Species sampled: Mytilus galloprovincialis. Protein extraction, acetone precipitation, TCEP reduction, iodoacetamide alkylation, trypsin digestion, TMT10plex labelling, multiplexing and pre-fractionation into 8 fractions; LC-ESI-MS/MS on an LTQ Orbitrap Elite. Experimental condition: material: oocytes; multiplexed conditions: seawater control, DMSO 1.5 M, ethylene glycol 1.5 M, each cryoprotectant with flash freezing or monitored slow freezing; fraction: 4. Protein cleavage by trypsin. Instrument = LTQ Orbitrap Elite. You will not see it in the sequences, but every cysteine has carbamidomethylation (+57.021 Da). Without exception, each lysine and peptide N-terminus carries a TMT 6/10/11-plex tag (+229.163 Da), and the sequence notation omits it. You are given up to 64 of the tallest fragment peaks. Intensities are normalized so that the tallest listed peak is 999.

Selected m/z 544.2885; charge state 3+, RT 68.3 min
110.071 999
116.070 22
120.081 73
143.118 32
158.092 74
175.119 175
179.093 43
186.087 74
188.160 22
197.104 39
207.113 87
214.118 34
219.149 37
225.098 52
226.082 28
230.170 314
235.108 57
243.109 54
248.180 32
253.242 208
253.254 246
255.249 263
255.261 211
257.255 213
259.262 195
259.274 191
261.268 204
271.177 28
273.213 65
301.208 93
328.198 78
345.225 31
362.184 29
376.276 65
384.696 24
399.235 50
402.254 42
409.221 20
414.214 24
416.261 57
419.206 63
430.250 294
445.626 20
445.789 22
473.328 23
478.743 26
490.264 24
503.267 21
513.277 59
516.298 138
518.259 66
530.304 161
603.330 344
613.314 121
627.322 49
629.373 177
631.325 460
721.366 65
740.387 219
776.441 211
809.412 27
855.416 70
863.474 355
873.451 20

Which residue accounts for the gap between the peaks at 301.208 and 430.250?
The gap amounts to 129.042; the matching residue is glutamate (E) at residue mass 129.043.

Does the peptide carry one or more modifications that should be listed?
The answer is no.

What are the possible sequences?
AENSHSFVNAGIR
Confidence: confident, 99%

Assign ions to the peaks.
175.12 → y1
345.23 → y3
416.26 → y4
530.30 → y5
629.37 → y6
776.44 → y7
863.47 → y8
301.21 → b1
430.25 → b2
631.33 → b4
384.70 → b5^2
855.42 → b6
158.09 → y1-NH3
271.18 → y2-NH3
328.20 → y3-NH3
399.24 → y4-NH3
513.28 → y5-NH3
613.31 → b4-H2O
419.21 → b6-H2O^2
273.21 → a1
402.25 → a2
516.30 → a3
603.33 → a4
186.09 → NA internal
197.10 → SH-CO internal
207.11 → SF-CO internal
214.12 → VN internal
225.10 → SH internal
235.11 → SF internal
243.11 → NAG internal
110.07 → immonium H
120.08 → immonium F
230.17 → cleaved tag

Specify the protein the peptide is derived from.
Xanthine dehydrogenase/oxidase (MGAL_10B071806, A0A8B6E8Z4), residues 454 to 466; the same sequence is also encoded elsewhere (other genes: 1).

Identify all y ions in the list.
y1, y3, y4, y5, y6, y7 and y8.